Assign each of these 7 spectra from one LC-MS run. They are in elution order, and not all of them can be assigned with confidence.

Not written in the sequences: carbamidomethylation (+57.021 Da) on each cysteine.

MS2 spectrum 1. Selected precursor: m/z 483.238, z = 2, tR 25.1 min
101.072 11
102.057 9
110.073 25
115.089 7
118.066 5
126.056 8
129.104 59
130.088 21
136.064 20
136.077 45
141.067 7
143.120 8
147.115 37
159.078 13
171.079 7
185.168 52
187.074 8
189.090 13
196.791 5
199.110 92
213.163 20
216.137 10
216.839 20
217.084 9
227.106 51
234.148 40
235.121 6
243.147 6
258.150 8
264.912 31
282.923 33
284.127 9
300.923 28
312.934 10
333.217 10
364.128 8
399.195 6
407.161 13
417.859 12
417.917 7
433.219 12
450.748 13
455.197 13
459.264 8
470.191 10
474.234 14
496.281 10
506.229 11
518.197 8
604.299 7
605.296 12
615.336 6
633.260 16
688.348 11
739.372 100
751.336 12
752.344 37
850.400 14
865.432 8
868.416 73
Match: PEGGEYVSK
Assignment confidence: almost certain, 99%
Measured neutral mass: 964.461 Da
Residues whose order the peaks leave open: G4-E5
Ion assignments: y1 147.115; y2 234.148; y3 333.217; y4 496.281; y7 739.372; y8 868.416; b2 227.106; b3 284.127; b5 470.191; b6 633.260; y1-H2O 129.104; y1-NH3 130.088; y2-H2O 216.137; y8-H2O 850.400; a2 199.110; precursor-H2O++ 474.234; internal EG-CO 159.078; internal EG 187.074; internal GGEY 407.161; immonium E 102.057; immonium Y 136.077

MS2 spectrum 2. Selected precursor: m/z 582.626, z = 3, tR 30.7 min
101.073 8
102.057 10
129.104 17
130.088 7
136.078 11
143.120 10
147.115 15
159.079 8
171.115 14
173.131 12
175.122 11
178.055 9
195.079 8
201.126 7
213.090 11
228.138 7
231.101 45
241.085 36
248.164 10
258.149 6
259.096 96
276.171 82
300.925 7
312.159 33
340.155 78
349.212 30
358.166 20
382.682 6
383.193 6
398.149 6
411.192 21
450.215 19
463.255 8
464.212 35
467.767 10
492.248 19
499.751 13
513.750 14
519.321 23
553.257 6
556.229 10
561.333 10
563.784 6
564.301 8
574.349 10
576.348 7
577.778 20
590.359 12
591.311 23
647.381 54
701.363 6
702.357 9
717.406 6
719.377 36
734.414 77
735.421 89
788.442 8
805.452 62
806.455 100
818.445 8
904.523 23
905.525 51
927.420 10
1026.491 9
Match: DGSHRPNYVQVTDTR as its M+1 isotope
Assignment confidence: almost certain, 99%
Protein: WxL domain-containing protein (RAK27_09965, A0AAW9JZR6)
Measured neutral mass: 1744.856 Da (M+1 peak)
Residues whose order the peaks leave open: D1-R5, P6-N7, T12-D13
Ion assignments: y1 175.122; y2 276.171; y4 492.248; y5 591.311; y6 719.377; y7 818.445; b5 553.257; b7++ 382.682; b8 927.420; b8++ 464.212; b9 1026.491; b9++ 513.750; b10++ 577.778; y6-H2O 701.363; y6-NH3 702.357; immonium Q 101.073; immonium Y 136.078

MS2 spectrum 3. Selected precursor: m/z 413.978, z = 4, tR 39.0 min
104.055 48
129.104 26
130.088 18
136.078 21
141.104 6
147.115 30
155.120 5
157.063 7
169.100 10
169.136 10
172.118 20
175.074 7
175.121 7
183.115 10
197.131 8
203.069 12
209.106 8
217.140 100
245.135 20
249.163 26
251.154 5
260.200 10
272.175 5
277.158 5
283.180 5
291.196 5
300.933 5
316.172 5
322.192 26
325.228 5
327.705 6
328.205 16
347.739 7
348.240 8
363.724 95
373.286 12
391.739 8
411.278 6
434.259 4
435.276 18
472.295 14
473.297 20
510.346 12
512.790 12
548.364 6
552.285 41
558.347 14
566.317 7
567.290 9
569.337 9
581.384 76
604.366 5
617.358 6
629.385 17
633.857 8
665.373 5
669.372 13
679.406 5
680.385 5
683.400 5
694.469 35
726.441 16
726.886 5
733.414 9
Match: ISN[Deamidated]AEIYKEGIMKR
Assignment confidence: highly likely, 90%
Protein: Fructose-specific PTS transporter subunit EIIC (RAK27_05935, A0AAW9K4L0)
Measured neutral mass: 1651.883 Da
Residues whose order the peaks leave open: I1-S2, Y7-K8, G10-I11, M12-K13
Ion assignments: y1 175.121; y3 434.259; y5 604.366; y6 733.414; y8++ 512.790; y9++ 569.337; y10++ 633.857; y11++ 669.372; y12++ 726.886; b2-H2O 183.115; immonium M 104.055; immonium Y 136.078

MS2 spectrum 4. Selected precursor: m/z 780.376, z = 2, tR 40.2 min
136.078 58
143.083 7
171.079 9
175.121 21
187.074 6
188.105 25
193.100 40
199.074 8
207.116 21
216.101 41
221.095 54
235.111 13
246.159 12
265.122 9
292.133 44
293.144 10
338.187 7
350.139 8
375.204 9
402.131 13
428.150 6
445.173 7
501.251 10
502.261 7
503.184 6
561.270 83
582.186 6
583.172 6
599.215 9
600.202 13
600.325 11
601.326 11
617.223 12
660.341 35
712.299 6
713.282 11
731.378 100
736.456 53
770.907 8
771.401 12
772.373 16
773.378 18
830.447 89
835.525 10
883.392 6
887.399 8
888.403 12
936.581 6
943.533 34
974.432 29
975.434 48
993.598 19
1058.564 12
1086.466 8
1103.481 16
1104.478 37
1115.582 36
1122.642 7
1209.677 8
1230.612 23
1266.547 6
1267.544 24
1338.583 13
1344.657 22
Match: NTNN[Deamidated]GDIVAVGEEAR
Assignment confidence: almost certain, 99%
Protein: Cell shape-determining protein MreB (mreB, A0AAW9JX55)
Measured neutral mass: 1558.737 Da
Residues whose order the peaks leave open: N1-T2, G11-E12
Ion assignments: y1 175.121; y2 246.159; y3 375.204; y5 561.270; y6 660.341; y7 731.378; y8 830.447; y9 943.533; y10 1058.564; y11 1115.582; y12 1230.612; y13 1344.657; b2 216.101; b4 445.173; b6 617.223; b2-NH3 199.074; b4-NH3 428.150; b6-H2O 599.215; b6-NH3 600.202; b7-H2O 712.299; b7-NH3 713.282; b9-NH3 883.392; a2 188.105; internal GE 187.074; internal NN[Deamidated]GD 402.131

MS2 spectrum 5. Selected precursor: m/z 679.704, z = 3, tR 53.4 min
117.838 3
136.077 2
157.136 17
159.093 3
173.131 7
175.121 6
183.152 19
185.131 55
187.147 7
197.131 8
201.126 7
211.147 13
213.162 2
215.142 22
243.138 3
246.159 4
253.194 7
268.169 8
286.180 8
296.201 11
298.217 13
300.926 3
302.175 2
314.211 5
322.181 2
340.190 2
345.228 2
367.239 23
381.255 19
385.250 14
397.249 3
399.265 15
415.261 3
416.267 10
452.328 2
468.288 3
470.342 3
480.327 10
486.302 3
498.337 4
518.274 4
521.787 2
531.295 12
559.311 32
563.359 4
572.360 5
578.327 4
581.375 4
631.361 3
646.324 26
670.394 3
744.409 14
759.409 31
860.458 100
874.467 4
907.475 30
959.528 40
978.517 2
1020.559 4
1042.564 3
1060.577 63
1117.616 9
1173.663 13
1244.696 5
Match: IQQEHITQLAGWLSQGAR as its M+1 isotope
Assignment confidence: about even, 55%
Measured neutral mass: 2036.090 Da (M+1 peak)
Ion assignments: y1 175.121; y2 246.159; y5 518.274; y6 631.361; y8 874.467; b8 978.517; immonium W 159.093

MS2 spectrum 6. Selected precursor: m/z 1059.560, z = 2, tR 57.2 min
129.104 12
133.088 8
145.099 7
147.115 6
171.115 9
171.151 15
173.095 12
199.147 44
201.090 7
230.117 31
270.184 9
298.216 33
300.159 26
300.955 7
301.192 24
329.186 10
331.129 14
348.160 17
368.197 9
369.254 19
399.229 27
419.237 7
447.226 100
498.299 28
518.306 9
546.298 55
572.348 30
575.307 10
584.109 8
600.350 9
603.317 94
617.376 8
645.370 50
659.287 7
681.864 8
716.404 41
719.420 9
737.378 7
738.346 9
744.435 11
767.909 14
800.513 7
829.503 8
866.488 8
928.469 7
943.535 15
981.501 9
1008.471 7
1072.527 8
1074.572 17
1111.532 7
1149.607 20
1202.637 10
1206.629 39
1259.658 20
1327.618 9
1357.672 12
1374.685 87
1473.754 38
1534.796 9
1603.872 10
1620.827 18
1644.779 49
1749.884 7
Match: VVVAEFVN[Deamidated]GQMNIIGVGNEK
Assignment confidence: almost certain, 99%
Protein: Cell division protein FtsA (ftsA, A0AAW9K7F0)
Measured neutral mass: 2117.105 Da
Residues whose order the peaks leave open: N12-I13, G17-E19
Ion assignments: y1 147.115; y4 447.226; y5 546.298; y6 603.317; y7 716.404; y9 943.535; y10 1074.572; y11 1202.637; y12 1259.658; y13 1374.685; y14 1473.754; y14++ 737.378; y15 1620.827; y16 1749.884; b2 199.147; b3 298.216; b4 369.254; b5 498.299; b6 645.370; b7 744.435; y1-H2O 129.104; a2 171.151; a6 617.376; internal VA 171.115; internal AE-CO 173.095; internal AE 201.090; internal VVA 270.184; internal VAE 300.159; internal AEF 348.160; internal VVAE 399.229

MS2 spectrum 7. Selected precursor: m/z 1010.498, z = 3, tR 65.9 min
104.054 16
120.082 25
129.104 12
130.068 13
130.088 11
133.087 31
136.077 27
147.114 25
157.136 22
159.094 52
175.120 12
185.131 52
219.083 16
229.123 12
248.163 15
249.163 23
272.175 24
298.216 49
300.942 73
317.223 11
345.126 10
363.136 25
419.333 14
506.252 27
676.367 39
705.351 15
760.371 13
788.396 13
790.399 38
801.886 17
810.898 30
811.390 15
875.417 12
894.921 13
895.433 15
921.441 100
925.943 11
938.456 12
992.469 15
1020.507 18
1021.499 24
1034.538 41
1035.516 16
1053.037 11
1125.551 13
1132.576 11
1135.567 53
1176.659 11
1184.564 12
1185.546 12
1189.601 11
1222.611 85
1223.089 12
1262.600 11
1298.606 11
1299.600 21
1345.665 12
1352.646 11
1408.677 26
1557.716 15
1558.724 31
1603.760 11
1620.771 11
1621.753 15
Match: MSGSPSIKIETMEQTWSTIMNGLEETK as its M+1 isotope
Assignment confidence: highly likely, 95%
Lower-ranked matches: MSGSPSIKIETMEQ[Deamidated]TWSTIMNGLEETK - less likely, 5%
Protein: Toxic anion resistance protein (RAK27_13155, A0AAW9JS43)
Measured neutral mass: 3028.472 Da (M+1 peak)
Residues whose order the peaks leave open: M1-S2, G3-S4, P5-K8, I9-M12, E13-Q14, G22-L23
Ion assignments for the leading candidate: y1 147.114; y2 248.163; y4 506.252; y6 676.367; y7 790.399; y8 921.441; y9 1034.538; y10 1135.567; y11 1222.611; y12 1408.677; b2 219.083; b4 363.136; b8 788.396; b12 1262.600; b14++ 760.371; b15 1620.771; b15++ 810.898; y1-H2O 129.104; y1-NH3 130.088; y15-NH3++ 875.417; b4-H2O 345.126; b15-NH3 1603.760; b15-H2O++ 801.886; b16-H2O++ 894.921; b16-NH3++ 895.433; b17-H2O++ 938.456; immonium M 104.054; immonium W 159.094

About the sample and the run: Sample conditions: material: bacterial cells; medium: meat simulation medium; time: exponential growth phase. The digestion used trypsin. Tandem mass spectra were obtained on Q Exactive HF-X by means of HCD fragmentation.